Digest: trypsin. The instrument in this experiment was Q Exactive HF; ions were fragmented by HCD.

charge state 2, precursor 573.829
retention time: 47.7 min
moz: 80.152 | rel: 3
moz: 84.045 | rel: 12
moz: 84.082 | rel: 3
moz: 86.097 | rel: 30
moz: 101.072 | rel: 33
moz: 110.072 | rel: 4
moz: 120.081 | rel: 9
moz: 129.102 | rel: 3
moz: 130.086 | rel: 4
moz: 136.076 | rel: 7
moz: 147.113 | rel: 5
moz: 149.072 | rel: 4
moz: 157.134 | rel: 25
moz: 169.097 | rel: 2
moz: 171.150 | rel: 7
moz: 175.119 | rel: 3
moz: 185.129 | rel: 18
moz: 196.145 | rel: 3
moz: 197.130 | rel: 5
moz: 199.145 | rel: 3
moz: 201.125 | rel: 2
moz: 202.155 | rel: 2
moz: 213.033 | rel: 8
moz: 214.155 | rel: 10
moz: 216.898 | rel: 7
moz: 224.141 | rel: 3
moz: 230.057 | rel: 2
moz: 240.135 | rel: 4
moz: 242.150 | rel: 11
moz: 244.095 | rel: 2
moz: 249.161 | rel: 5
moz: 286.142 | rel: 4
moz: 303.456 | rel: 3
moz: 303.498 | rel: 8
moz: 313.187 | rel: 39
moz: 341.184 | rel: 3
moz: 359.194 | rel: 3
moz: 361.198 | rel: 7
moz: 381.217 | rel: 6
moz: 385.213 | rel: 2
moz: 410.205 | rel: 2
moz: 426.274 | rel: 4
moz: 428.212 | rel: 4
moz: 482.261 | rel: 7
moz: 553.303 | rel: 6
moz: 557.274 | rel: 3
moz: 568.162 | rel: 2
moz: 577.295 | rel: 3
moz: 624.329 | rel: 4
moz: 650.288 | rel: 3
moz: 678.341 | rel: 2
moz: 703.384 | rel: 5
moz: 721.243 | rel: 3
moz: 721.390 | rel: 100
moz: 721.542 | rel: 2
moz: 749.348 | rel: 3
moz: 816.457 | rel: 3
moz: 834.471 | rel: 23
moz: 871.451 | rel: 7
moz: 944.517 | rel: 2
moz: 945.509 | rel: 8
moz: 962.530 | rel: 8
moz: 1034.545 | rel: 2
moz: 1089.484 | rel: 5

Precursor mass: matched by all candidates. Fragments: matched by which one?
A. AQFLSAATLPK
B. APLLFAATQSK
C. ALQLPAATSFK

C
Matched b and y ion counts: 1 for A, 2 for B and 12 for C.

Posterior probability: 99%
Fragment matches:
- immonium Q-NH3, 84.045
- immonium K-NH3, 84.082
- immonium L/I, 86.097
- immonium Q, 101.072
- immonium F, 120.081
- y1-H2O, 129.102
- y1-NH3, 130.086
- y1, 147.113
- a2, 157.134
- internal PA, 169.097
- b2, 185.129
- internal LQ-CO, 214.155
- internal PAA, 240.135
- internal LQ, 242.150
- b3, 313.187
- internal PAAT, 341.184
- y7^2+, 361.198
- y3, 381.217
- b4, 426.274
- internal PAATS, 428.212
- y4, 482.261
- y5, 553.303
- y6, 624.329
- y7-H2O, 703.384
- y7, 721.390
- y8-H2O, 816.457
- y8, 834.471
- y9-H2O, 944.517
- y9-NH3, 945.509
- y9, 962.530